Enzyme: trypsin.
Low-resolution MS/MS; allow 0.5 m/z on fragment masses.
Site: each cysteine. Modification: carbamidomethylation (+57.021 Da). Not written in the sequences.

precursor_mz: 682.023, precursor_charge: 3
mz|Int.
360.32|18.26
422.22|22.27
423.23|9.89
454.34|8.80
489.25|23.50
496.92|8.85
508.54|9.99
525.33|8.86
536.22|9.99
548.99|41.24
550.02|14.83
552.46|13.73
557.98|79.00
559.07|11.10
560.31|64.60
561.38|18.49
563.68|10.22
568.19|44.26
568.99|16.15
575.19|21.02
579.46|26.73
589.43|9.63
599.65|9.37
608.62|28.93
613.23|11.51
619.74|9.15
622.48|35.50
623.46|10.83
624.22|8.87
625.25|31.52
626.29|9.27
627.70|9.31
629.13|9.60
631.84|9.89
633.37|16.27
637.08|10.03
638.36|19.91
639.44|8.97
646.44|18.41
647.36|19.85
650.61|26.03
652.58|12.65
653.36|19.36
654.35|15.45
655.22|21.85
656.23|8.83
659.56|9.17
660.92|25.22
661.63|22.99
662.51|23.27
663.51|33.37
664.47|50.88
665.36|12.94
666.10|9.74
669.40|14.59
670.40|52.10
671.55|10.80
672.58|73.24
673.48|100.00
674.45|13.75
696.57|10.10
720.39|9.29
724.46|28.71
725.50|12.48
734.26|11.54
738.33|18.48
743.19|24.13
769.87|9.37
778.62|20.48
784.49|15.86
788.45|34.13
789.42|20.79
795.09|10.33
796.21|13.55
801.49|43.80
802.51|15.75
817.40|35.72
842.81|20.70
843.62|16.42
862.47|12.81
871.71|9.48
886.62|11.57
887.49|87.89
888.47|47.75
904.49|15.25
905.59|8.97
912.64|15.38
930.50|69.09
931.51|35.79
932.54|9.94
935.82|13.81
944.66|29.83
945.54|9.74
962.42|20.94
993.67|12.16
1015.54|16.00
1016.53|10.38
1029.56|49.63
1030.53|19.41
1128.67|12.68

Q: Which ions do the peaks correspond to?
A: {"360.32": "y(3)", "489.25": "y(4)", "560.31": "y(5)", "673.48": "y(6)", "801.49": "y(7)", "930.50": "y(8)", "1029.56": "y(9)", "579.46": "y(10) 2+", "660.92": "y(11) 2+", "696.57": "y(12) 2+", "796.21": "y(14) 2+", "944.66": "y(17) 2+", "454.34": "b(4)", "525.33": "b(5)", "653.36": "b(6)", "724.46": "b(7)", "887.49": "b(8)", "1015.54": "b(9)", "508.54": "b(9) 2+", "557.98": "b(10) 2+", "622.48": "b(11) 2+", "743.19": "b(13) 2+", "778.62": "b(14) 2+", "871.71": "b(16) 2+", "784.49": "y(7)-NH3", "548.99": "b(10)-H2O 2+", "561.38": "y(5) isotope", "674.45": "y(6) isotope", "725.50": "b(7) isotope", "802.51": "y(7) isotope", "888.47": "b(8) isotope", "931.51": "y(8) isotope", "1016.53": "b(9) isotope", "1030.53": "y(9) isotope"}

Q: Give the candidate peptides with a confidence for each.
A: RPAEAQAYKVEQLAEGQR
Probability correct: 0.99
Could also be: none

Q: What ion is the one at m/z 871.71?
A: m/z 871.71 corresponds to b(16) 2+, i.e. the first 16 residues (RPAEAQAYKVEQLAEG), charge 2+.